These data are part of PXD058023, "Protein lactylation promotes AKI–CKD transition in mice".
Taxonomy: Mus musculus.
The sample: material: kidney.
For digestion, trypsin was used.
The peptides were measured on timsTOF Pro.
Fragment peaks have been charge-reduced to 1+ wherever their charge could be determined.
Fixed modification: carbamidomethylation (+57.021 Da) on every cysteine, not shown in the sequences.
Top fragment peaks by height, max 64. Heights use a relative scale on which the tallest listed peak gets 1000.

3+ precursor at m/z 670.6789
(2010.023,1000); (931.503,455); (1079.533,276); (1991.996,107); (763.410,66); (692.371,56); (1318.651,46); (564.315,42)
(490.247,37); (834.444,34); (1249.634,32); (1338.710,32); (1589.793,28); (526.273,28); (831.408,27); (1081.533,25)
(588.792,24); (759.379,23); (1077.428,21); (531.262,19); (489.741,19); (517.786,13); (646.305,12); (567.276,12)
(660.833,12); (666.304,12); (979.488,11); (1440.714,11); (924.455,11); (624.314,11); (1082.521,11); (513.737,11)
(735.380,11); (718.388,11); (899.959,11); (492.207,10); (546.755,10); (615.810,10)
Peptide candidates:
1. GHHLGK(hib)DFTPAAQAAFQK	0.40
2. something unlisted	0.60
Explained peaks:
* 489.74 = b8++
* 531.26 = b9-H2O++
* 564.32 = y5
* 588.79 = b10++
* 624.31 = b11++
* 692.37 = y6
* 759.38 = b14++
* 763.41 = y7
* 831.41 = b7
* 834.44 = y8
* 899.96 = y16-NH3++
* 931.50 = y9
* 1079.53 = b9
* 1318.65 = b12
* 2010.02 = prec